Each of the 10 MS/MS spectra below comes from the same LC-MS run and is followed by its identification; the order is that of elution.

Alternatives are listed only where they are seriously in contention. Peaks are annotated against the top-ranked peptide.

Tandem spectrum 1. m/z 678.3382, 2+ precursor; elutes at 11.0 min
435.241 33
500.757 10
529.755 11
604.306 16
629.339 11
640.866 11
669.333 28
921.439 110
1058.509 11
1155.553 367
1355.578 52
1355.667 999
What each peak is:
y_5 604.306
y_8 921.439
y_9 1058.509
y_9^2+ 529.755
y_10 1155.553
b_4 435.241
p-18^2+ 669.333
p 1355.667
Peptide candidates: {"SIPHPGYSQQNK": "fairly confident, 90%"}
Formula: C59H90N18O19; Calculated mass: 1354.6630 Da; Precursor error: -0.8 ppm; Neutral mass: 1354.662 Da

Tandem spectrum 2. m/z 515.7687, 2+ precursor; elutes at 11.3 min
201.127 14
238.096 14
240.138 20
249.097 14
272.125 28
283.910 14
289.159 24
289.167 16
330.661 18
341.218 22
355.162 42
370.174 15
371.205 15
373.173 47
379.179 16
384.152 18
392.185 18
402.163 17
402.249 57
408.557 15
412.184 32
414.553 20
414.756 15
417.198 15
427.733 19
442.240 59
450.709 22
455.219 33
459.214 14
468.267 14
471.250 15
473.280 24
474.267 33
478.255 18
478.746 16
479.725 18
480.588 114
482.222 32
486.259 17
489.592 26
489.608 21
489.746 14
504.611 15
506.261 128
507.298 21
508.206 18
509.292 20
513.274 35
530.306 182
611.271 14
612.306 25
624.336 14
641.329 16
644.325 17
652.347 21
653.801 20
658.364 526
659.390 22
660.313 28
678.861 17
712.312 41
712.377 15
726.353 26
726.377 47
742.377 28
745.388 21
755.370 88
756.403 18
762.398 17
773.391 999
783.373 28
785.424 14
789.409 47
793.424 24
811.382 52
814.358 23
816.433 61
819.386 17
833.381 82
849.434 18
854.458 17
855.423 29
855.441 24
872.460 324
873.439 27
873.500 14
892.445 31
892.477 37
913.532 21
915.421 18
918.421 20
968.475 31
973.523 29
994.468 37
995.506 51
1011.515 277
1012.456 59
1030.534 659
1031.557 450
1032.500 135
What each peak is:
y_2 289.159
y_3 402.249
y_4 530.306
y_6 658.364
y_7 773.391
y_8 872.460
b_4 373.173
b_8 742.377
y_4-17 513.274
y_8-18 854.458
y_8-18^2+ 427.733
y_9-18^2+ 478.255
y_9-17^2+ 478.746
b_3-18 240.138
b_4-18 355.162
b_5-18 412.184
p 1030.534
internal-VDG 272.125
Peptide candidates: {"GTVDGAQINR": "confident, 99%"}
Formula: C41H71N15O16; Calculated mass: 1029.5203 Da; Precursor error: +2.4 ppm; Neutral mass: 1029.523 Da

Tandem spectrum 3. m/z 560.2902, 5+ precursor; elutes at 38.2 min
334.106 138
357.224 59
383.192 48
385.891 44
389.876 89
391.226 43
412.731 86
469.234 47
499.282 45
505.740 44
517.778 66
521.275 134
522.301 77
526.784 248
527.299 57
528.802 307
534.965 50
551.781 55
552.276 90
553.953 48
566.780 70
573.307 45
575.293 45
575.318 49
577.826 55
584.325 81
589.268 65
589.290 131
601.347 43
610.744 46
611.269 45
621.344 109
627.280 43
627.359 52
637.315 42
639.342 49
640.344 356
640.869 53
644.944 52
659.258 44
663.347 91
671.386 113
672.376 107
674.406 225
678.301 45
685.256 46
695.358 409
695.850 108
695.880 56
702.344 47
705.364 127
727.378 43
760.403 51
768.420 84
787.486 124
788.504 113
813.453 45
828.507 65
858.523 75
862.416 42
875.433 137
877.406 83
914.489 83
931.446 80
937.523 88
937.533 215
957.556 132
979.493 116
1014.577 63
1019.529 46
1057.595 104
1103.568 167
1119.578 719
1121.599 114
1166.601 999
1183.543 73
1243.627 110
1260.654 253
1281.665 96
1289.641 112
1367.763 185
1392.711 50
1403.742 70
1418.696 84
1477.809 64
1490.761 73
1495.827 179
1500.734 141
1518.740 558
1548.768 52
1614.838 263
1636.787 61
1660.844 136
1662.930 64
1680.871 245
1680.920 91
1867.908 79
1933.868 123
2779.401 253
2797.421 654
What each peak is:
y_6^2+ 412.731
y_7 937.533
y_8^2+ 526.784
y_9 1166.601
y_10^2+ 640.344
b_3 357.224
b_5 601.347
b_7 828.507
b_8 957.556
b_11 1260.654
b_12^2+ 695.358
b_13 1518.740
y_8-18^2+ 517.778
y_9-17^2+ 575.293
b_5-17 584.325
b_11-17 1243.627
b_13-18 1500.734
p 2797.421
Peptide candidates: {"SIRPFKVETSDEEINDLHQRIDR": "confident, 99%"}
Formula: C119H193N37O41; Calculated mass: 2796.4155 Da; Precursor error: -0.3 ppm; Neutral mass: 2796.415 Da

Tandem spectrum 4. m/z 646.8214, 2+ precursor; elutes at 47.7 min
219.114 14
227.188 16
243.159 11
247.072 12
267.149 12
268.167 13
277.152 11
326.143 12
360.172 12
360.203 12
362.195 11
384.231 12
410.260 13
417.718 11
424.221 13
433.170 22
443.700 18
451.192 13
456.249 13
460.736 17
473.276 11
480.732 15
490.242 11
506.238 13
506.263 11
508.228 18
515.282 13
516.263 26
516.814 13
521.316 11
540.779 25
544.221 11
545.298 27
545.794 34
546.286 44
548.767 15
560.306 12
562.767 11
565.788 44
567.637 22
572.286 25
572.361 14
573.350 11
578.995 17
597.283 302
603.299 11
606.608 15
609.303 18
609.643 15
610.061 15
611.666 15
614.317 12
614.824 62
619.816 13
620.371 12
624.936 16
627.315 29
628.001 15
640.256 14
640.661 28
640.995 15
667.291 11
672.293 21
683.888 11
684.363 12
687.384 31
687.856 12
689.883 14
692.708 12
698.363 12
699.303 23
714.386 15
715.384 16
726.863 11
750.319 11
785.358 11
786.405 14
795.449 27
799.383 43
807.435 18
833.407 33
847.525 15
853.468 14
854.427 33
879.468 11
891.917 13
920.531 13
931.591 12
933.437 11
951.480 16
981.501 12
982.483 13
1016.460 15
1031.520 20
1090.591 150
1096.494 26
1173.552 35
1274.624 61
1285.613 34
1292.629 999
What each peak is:
y_3 360.203
y_4 473.276
y_5 572.361
y_6 687.384
y_7^2+ 417.718
y_8 981.501
y_9 1096.494
y_9^2+ 548.767
y_10^2+ 597.283
b_8 933.437
y_4-17 456.249
p-64^2+ 614.824
Peptide candidates: {"VPDFM[Oxidation]DVIGQR": "fairly confident, 90%"}
Formula: C56H89N15O18S; Calculated mass: 1291.6231 Da; Precursor error: +4.0 ppm; Neutral mass: 1291.628 Da

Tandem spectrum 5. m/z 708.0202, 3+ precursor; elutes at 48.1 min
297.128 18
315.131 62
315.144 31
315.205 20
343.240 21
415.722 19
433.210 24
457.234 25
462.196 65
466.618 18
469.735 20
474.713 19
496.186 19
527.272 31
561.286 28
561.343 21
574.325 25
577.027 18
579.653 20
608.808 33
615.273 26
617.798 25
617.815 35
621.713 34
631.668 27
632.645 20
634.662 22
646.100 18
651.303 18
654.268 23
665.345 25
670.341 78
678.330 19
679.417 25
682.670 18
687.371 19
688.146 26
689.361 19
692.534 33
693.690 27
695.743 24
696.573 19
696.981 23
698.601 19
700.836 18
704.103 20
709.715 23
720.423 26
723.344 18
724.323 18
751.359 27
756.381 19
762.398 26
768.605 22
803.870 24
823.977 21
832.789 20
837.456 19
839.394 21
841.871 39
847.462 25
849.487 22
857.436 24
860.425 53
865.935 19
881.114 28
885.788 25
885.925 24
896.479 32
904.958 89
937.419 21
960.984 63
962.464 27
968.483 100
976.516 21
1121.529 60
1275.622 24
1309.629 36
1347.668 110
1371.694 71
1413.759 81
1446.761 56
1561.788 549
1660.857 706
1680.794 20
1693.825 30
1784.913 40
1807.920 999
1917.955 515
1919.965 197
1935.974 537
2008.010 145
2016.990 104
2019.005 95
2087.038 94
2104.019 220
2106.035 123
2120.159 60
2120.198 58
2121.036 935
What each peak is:
y_6 679.417
y_11^2+ 617.815
y_12 1347.668
y_13 1446.761
y_14 1561.788
y_15 1660.857
y_16 1807.920
y_17 1935.974
y_17^2+ 968.483
b_3 315.131
b_4 462.196
y_11-18^2+ 608.808
y_12-18^2+ 665.345
y_17-18 1917.955
Peptide candidates: {"DAQFVDVIHSDTDALGYKK": "fairly confident, 90%"}
Formula: C94H144N24O32; Calculated mass: 2121.0378 Da; Precursor error: +0.4 ppm; Neutral mass: 2121.039 Da

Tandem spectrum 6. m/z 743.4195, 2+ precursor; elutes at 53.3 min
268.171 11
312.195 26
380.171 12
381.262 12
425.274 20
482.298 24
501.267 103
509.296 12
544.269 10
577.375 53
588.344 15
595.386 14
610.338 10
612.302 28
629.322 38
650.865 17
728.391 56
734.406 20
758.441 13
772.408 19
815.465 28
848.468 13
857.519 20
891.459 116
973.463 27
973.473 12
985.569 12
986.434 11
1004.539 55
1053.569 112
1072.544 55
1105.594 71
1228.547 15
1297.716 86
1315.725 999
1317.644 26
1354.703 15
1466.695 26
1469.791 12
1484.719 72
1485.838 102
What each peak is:
y_4 501.267
y_5 629.322
y_6 728.391
y_7 891.459
y_8 1004.539
y_9 1105.594
y_11 1315.725
b_5 482.298
b_6 595.386
b_7 758.441
b_8 857.519
b_9 985.569
y_5-17 612.302
y_11-18 1297.716
b_6-18 577.375
p-18^2+ 734.406
p 1485.838
internal-IPLT 425.274
internal-PLTIY 588.344
Peptide candidates: {"GIPLTIYVQPEQK": "confident, 99%"}
Formula: C69H112N16O20; Calculated mass: 1484.8239 Da; Precursor error: +0.4 ppm; Neutral mass: 1484.824 Da

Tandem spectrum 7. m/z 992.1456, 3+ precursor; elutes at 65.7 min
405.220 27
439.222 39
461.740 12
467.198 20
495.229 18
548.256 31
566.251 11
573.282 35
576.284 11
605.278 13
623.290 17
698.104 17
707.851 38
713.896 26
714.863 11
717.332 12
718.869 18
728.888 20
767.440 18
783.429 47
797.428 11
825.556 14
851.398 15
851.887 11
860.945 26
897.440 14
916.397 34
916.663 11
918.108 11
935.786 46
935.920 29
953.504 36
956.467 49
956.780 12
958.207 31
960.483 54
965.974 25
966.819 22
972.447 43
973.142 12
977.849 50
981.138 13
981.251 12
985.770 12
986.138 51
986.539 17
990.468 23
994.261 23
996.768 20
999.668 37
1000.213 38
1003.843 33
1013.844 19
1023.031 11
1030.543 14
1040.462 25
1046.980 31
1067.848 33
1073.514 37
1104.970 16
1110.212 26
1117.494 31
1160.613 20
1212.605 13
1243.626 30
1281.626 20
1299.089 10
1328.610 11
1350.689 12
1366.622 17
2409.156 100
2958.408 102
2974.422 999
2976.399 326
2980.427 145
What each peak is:
y_5 573.282
y_7 783.429
y_12^2+ 718.869
y_17^2+ 1023.031
y_21 2409.156
b_4 467.198
b_6 623.290
b_15^2+ 851.398
y_16-17^2+ 965.974
b_5-18 548.256
b_6-18 605.278
p-18^3+ 986.138
p 2974.422
Peptide candidates: {"ATFM[Oxidation]VGSYGPRPEEYEFLTPIEEAPK": "fairly confident, 90%"}
Formula: C136H200N30O43S; Calculated mass: 2973.4106 Da; Precursor error: +1.5 ppm; Neutral mass: 2973.415 Da

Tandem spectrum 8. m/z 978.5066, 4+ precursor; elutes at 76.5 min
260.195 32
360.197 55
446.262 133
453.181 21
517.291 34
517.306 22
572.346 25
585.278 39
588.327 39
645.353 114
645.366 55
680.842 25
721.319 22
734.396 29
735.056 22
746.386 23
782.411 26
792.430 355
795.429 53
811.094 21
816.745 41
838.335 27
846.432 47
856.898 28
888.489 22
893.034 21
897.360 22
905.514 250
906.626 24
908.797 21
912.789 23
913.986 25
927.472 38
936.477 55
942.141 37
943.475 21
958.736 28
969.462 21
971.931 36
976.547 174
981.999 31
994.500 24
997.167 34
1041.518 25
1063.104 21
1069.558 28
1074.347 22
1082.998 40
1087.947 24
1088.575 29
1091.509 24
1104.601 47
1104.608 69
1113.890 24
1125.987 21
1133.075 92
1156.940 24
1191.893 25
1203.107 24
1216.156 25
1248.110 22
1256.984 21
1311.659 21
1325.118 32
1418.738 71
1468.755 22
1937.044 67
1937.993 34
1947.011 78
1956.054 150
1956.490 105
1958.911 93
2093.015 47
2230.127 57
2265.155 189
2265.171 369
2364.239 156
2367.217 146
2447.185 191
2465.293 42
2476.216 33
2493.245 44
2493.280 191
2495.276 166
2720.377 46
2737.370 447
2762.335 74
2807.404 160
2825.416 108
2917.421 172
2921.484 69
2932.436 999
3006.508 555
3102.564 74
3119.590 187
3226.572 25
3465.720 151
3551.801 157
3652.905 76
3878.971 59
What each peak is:
y_2 260.195
y_4 446.262
y_5 517.291
y_6 645.353
y_7 792.430
y_8 905.514
y_9 976.547
y_10 1104.608
y_11^2+ 588.327
y_13 1418.738
y_29 3226.572
y_30^3+ 1113.890
y_32 3551.801
b_3 360.197
b_5 572.346
b_17 1937.044
b_20 2265.171
b_20^2+ 1133.075
b_21 2364.239
b_22 2493.280
b_24^3+ 912.789
b_25 2807.404
b_25^3+ 936.477
b_27 3006.508
b_28 3119.590
b_31 3465.720
y_8-17 888.489
b_22-17 2476.216
b_26-18 2917.421
b_28-17 3102.564
a_22 2465.293
Peptide candidates: {"M[Oxidation]LVVLLQANRDPDARIDEAQVEQDAQALFQAGELK": "fairly confident, 90%"}
Formula: C168H276N48O57S; Calculated mass: 3909.9895 Da; Precursor error: +2.0 ppm; Neutral mass: 3909.997 Da

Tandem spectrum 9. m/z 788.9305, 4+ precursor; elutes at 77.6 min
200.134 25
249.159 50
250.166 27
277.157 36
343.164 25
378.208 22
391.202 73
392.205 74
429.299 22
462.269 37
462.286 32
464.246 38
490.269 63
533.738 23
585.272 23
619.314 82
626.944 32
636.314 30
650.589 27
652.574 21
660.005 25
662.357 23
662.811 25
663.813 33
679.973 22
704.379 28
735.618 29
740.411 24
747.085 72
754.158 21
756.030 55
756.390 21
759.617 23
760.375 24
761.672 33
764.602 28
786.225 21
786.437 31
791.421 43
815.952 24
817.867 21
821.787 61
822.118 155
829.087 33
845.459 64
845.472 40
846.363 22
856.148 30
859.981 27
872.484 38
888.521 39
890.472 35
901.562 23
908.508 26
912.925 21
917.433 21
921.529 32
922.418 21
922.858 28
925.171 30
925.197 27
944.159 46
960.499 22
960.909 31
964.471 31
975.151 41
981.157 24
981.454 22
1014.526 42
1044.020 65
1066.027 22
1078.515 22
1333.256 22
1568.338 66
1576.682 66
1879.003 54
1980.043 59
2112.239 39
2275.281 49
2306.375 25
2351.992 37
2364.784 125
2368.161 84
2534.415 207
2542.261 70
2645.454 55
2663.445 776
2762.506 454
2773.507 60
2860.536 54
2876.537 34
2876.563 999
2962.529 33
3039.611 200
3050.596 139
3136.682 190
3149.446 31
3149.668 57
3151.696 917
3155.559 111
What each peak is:
y_14^2+ 815.952
y_15^2+ 872.484
y_19 2112.239
y_20 2275.281
y_22^3+ 821.787
y_23 2534.415
y_23^3+ 845.472
y_24 2663.445
y_25 2762.506
y_26 2876.563
y_27 3039.611
b_2 277.157
b_3 391.202
b_4 490.269
b_5 619.314
b_26^3+ 960.499
y_24-18 2645.454
a_2 249.159
a_4 462.269
internal-NVE 343.164
y_22^3+ iso1 822.118
Peptide candidates: {"LYNVEATSYALLALLARKDYDTTPPVVR": "fairly confident, 90%"}
Formula: C144H230N36O43; Calculated mass: 3151.6918 Da; Precursor error: +0.4 ppm; Neutral mass: 3151.693 Da

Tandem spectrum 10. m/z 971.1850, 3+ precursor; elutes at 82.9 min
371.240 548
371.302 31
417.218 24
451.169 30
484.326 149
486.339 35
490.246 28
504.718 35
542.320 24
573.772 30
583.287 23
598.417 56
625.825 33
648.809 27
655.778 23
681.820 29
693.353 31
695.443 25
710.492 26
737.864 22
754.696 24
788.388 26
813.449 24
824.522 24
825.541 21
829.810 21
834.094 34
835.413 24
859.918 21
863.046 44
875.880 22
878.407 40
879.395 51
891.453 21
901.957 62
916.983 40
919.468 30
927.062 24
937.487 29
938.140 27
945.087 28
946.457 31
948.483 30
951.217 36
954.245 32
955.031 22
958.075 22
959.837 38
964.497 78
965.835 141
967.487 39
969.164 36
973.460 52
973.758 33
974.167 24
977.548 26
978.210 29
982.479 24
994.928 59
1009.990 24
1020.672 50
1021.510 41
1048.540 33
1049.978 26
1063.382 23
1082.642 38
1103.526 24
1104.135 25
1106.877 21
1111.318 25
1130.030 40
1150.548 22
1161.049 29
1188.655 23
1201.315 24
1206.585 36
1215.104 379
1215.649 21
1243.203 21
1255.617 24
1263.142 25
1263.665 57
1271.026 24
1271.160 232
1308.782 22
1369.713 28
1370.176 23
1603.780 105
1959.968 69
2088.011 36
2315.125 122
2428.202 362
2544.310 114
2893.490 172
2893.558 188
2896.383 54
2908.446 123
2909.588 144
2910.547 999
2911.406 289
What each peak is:
y_3 371.240
y_4 484.326
y_6 710.492
y_7 824.522
y_11 1308.782
b_4 490.246
b_13^2+ 737.864
b_14 1603.780
b_17 1959.968
b_18 2088.011
b_20 2315.125
b_21 2428.202
b_22^2+ 1271.160
Peptide candidates: {"ARFDPNTGLLM[Oxidation]ELENLEQNLLLPVR": "fairly confident, 90%"}
Formula: C128H211N35O40S; Calculated mass: 2910.5273 Da; Precursor error: +2.0 ppm; Neutral mass: 2910.533 Da

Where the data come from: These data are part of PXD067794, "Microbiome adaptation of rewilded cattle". Source organism: Bos taurus. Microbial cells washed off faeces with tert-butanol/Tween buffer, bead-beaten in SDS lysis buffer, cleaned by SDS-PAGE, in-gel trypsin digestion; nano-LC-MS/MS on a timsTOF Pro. The sample: material: feces; setting: rewilded free-ranging herd, forest and coastal foraging; extract: microbial cell protein, in-gel tryptic digest. The digestion used trypsin. Measured on timsTOF Pro.